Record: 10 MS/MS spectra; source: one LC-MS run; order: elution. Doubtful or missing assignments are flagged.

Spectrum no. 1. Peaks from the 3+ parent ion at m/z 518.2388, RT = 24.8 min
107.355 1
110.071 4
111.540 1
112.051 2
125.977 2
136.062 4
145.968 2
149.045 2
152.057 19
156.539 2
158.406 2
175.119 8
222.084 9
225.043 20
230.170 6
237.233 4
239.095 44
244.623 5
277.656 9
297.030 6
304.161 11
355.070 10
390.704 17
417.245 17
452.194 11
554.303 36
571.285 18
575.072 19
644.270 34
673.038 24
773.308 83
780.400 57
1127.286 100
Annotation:
110.071,H immonium
175.119,y1
230.170,intact tag
277.656,y4++
304.161,y2
390.704,y6++
417.245,y3
554.303,y4
644.270,b3
773.308,b4
780.400,y6
Match: (+229.16)-Y(+79.97)NGEPEHIER
Reliability: firm, 99%
Monoisotopic mass: 1551.6922 Da

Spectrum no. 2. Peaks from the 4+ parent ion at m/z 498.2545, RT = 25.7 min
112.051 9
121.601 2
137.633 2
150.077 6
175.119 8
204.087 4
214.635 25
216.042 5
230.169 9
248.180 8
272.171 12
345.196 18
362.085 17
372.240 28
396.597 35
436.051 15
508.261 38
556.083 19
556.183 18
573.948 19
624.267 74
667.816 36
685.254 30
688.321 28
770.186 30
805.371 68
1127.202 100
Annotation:
175.119,y1
216.042,Y(ph) immonium
230.169,intact tag
272.171,y2
345.196,b1
372.240,y4++
508.261,b2
624.267,b7++
Match: (+229.16)-DYPQY(+79.97)RDNK(+229.16)PR
Reliability: firm, 98%
Monoisotopic mass: 1988.9875 Da

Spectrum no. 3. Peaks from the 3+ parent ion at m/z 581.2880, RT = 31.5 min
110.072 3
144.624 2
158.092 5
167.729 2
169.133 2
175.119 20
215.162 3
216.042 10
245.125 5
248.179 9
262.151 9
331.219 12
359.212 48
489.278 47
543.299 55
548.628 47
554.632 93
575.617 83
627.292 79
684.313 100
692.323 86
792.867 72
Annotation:
158.092,y1-NH3
175.119,y1
216.042,Y(ph) immonium
245.125,y2-NH3
262.151,y2
331.219,a1
359.212,b1
489.278,y4
543.299,b3
548.628,prec-H3PO4+++
575.617,prec-NH3+++
627.292,b8++
684.313,b9++
692.323,y11++
Match: (+229.16)-EPSPVRY(+79.97)DNLSR
Reliability: firm, 99%
Monoisotopic mass: 1740.8399 Da

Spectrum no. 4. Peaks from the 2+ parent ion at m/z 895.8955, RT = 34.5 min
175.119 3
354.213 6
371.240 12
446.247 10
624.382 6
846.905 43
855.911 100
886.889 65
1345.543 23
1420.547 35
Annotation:
175.119,y1
354.213,y3-NH3
371.240,y3
446.247,b2
624.382,y6
846.905,prec-H3PO4++
886.889,prec-H2O++
1345.543,y11
1420.547,b10
Match: (+229.16)-SEGTY(+79.97)C(+57.02)C(+57.02)GPVPVR
Reliability: good, 90%
Monoisotopic mass: 1789.7731 Da

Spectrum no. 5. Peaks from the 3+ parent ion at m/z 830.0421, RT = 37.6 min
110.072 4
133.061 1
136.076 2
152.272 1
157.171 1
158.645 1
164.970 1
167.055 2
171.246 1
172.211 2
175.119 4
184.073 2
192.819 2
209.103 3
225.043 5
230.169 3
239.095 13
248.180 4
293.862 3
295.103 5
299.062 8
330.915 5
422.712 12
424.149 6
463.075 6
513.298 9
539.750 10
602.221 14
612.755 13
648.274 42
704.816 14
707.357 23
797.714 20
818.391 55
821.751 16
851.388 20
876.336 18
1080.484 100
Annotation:
110.072,H immonium
136.076,Y immonium
175.119,y1
209.103,internal HA
230.169,intact tag
422.712,b5++
612.755,b7++
648.274,b8++
704.816,b9++
707.357,b4
818.391,y6
1080.484,y8
Match: (+229.16)-GQYEHY(+79.97)HAIFDQMQQQR
Reliability: good, 90%
Monoisotopic mass: 2487.0994 Da

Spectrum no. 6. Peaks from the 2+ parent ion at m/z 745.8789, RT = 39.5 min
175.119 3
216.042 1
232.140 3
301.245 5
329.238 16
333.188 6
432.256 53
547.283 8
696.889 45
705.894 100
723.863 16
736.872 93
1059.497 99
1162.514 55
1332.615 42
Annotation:
175.119,y1
216.042,Y(ph) immonium
232.140,y2
301.245,a1
329.238,b1
333.188,y3
432.256,y4
547.283,y5
696.889,prec-H3PO4++
736.872,prec-H2O++
1059.497,b7
1162.514,y10
Match: (+229.16)-VTAY(+79.97)TVDVTGR
Reliability: firm, 99%
Monoisotopic mass: 1489.7381 Da

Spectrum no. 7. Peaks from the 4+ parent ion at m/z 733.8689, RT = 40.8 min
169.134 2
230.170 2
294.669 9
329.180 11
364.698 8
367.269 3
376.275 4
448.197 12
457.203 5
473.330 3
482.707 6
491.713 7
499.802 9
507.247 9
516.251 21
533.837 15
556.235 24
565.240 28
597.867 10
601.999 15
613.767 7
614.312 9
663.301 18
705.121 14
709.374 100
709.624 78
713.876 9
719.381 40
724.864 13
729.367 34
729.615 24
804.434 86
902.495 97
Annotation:
230.170,intact tag
294.669,b3++
329.180,b4-H3PO4++
364.698,b5-H3PO4++
367.269,y2++
376.275,y1
448.197,b6-H2O++
457.203,b6++
491.713,b7-H2O++
516.251,b8-H3PO4++
533.837,y5++
556.235,b8-H2O++
565.240,b8++
597.867,y6++
601.999,y11+++
613.767,b9++
614.312,b10-H3PO4++
663.301,b10++
709.374,prec-H3PO4++++
709.624,prec-H3PO4++++ 13C
719.381,y7++
729.367,prec-H2O++++
729.615,prec-NH3++++
804.434,y9++
902.495,y11++
Match: (+229.16)-RSDS(+79.97)ASSEPVGIY(+79.97)QGFEK(+229.16)K(+229.16)
Reliability: good, 85%
Runners-up: (+229.16)-RS(+79.97)DSASSEPVGIY(+79.97)QGFEK(+229.16)K(+229.16) (speculative, 10%)
The fragments leave the site open.
Monoisotopic mass: 2931.4389 Da

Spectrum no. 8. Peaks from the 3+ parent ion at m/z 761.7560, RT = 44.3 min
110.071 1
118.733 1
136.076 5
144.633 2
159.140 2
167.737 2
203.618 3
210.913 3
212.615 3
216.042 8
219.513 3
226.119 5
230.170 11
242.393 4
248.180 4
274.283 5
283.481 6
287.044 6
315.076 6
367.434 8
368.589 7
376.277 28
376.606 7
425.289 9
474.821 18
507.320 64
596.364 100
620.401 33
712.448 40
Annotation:
136.076,Y immonium
216.042,Y(ph) immonium
230.170,intact tag
376.277,y1
425.289,b3++
474.821,b4++
507.320,y2
596.364,b6++
620.401,y3
Match: (+229.16)-YK(+229.16)VVQDTY(+79.97)QIMK(+229.16)
Reliability: fair, 80%
Runners-up: (+229.16)-YK(+229.16)VVQDT(+79.97)YQIMK(+229.16) (speculative, 20%)
The fragments leave the site open.

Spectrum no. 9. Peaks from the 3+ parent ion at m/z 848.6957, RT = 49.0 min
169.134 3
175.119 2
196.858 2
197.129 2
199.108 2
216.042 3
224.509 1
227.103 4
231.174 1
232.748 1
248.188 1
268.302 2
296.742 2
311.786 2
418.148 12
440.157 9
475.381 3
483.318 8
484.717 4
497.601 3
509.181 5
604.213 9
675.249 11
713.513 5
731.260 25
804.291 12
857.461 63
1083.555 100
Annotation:
169.134,internal PV-CO
175.119,y1
197.129,internal PV
199.108,internal EP-CO
216.042,Y(ph) immonium
227.103,internal EP
418.148,y2
440.157,internal PVY(+79.97)
483.318,b3
604.213,y4
675.249,y5
731.260,y11++
804.291,y6
857.461,b7
1083.555,b9
Match: (+229.16)-GPVSGTEPEPVY(+79.97)SMEAADY(+79.97)R
Reliability: fair, 80%
Runners-up: (+229.16)-GPVSGTEPEPVYS(+79.97)MEAADY(+79.97)R (speculative, 5%)
The fragments leave the site open.

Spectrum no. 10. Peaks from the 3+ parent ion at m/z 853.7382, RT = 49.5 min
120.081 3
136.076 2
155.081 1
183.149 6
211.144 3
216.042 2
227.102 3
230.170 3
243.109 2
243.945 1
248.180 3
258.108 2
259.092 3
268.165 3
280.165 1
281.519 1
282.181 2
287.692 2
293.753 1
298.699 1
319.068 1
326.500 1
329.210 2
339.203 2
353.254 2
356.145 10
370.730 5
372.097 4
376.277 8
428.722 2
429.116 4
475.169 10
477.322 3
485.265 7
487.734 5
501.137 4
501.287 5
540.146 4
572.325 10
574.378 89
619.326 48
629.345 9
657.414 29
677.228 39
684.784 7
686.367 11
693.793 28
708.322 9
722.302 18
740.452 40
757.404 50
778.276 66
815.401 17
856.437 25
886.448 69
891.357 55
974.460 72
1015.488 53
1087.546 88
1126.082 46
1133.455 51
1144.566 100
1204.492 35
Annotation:
120.081,F immonium
136.076,Y immonium
216.042,Y(ph) immonium
230.170,intact tag
258.108,internal EAG
287.692,y3++
329.210,y4-H3PO4++
376.277,y1
428.722,y5++
429.116,internal QY(+79.97)G
477.322,y2
485.265,y6++
501.137,internal EQY(+79.97)
501.287,b3
572.325,b4
574.378,y3
629.345,b5
657.414,y4-H3PO4
686.367,b6
757.404,b7
856.437,y5
886.448,b8
1015.488,b9
Match: (+229.16)-AAEAGGAEEQY(+79.97)GFLTT(+79.97)PTK(+229.16)
Reliability: firm, 98%
Monoisotopic mass: 2558.1749 Da

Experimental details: Organism of origin: Homo sapiens. Recorded for this sample: material: KRAS G12C lung cancer cell lines; genotype: KRAS G12C; extract: phosphotyrosine peptide enrichment (anti-pY-1000 and IMAC). Digestion of the proteins employed trypsin. MS instrument: Q Exactive.